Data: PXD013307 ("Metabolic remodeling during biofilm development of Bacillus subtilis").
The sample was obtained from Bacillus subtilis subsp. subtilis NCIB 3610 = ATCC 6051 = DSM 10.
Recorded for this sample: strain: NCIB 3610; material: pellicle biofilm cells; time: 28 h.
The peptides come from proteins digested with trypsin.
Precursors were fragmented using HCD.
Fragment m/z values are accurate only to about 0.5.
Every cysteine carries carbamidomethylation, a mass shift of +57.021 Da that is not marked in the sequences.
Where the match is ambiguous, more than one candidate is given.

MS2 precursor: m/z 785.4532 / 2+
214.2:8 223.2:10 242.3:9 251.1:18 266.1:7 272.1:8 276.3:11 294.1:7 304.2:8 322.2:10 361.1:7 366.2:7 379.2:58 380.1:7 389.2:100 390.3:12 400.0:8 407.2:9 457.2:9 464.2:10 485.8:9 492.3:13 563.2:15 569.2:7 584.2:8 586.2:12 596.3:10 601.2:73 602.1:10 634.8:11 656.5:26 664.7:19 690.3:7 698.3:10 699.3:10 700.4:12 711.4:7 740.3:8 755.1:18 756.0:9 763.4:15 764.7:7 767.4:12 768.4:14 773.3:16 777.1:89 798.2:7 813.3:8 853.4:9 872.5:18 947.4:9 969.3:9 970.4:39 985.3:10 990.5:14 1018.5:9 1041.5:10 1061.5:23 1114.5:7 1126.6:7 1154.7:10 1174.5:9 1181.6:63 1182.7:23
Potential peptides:
- LQHLAHLRPDLTR | confident
Modifications: none
Chemical formula: C69H116N24O18
Mass error: +1.2 ppm
From protein: Septum site-determining protein MinC (minC, Q01463)
Location: 209-221
Ion assignments: a2 (214.2), y2 (276.3), b3-18 (361.1), b3 (379.2), b3+i (380.1), y3 (389.2), y3+i (390.3), b7(2+) (407.2), a4 (464.2), b4 (492.3), b5 (563.2), y5-17 (584.2), y10(2+) (596.3), y5 (601.2), y5+i (602.1), b6 (700.4), y6-17 (740.3), b7 (813.3), y7-17 (853.4), y8-17 (990.5), y9-17 (1061.5), b10 (1181.6), b10+i (1182.7)